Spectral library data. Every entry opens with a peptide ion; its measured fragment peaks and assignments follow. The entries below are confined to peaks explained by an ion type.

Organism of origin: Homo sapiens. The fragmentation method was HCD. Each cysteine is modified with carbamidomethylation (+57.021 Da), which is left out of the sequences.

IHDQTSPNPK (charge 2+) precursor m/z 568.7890
110.071	439	imm. H
129.102	999	y1-H2O
130.086	81	y1-NH3
147.112	132	y1
212.104	78	int PN
223.155	153	a2
226.154	117	y2-H2O
244.165	441	y2
251.150	513	b2
253.093	127	int HD
366.178	110	b3
438.235	79	y4-NH3
455.258	142	y4
512.246	587	y9^2+
542.292	80	y5
754.370	78	y7-NH3
771.398	136	y7
886.425	499	y8
How sure: firm, 99%

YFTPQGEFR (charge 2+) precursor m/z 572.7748
101.071	85	imm. Q
102.055	95	imm. E
120.081	583	imm. F
136.075	999	imm. Y
171.113	108	int TP-CO
175.119	256	y1
199.107	99	int TP
226.118	78	int PQ
249.123	67	int FT
283.143	646	a2
311.138	281	b2
322.187	157	y2
367.185	264	y6^2+
408.703	78	y7-H2O^2+
508.250	168	y4
636.310	148	y5
733.361	672	y6
834.408	254	y7
How sure: firm, 99%